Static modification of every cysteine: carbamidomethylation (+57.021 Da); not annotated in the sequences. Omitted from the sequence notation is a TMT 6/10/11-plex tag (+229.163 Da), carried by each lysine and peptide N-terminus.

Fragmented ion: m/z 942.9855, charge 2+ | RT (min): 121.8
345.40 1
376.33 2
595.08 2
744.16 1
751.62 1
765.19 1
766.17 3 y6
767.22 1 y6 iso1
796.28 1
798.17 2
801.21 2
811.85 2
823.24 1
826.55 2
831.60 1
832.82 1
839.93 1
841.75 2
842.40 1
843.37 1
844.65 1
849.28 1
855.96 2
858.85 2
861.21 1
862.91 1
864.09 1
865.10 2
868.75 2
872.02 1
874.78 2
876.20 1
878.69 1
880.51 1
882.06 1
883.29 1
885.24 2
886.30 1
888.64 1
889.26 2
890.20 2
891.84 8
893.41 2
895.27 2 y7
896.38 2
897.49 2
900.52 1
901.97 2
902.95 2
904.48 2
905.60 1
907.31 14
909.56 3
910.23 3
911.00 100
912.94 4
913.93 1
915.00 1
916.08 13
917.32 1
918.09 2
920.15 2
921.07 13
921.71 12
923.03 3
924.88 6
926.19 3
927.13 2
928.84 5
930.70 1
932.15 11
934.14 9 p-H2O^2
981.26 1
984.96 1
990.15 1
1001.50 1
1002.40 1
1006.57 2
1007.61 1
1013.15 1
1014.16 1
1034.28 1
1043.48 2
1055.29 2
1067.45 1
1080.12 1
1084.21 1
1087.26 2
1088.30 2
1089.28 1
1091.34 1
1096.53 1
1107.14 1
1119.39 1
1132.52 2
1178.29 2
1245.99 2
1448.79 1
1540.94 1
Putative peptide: DSQM[Oxidation]ALVESLEYVR
Confidence in the match: high
Close rivals: n/a
Molecular formula: C78[13C]4H134N19[15N]O28S
Monoisotopic mass: 1883.9502 Da
Matched intensity: 5%
Protein match: Midasin (MDN1, Q9NU22)
Protein positions: 4454-4467
Residues the ladder does not order: D1-V7, S9-R14

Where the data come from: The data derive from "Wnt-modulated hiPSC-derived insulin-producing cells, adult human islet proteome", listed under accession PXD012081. The sample was taken from Homo sapiens. Experimental condition: run type: fraction series; material: hiPSC-derived pancreatic endocrine cells and adult pancreatic islets (mixed in TMT pool); extract: basic pH reversed-phase peptide fraction. The peptides result from digestion with trypsin. Setup: Orbitrap Fusion, CID. MS2 resolution: low (0.5 m/z tolerance).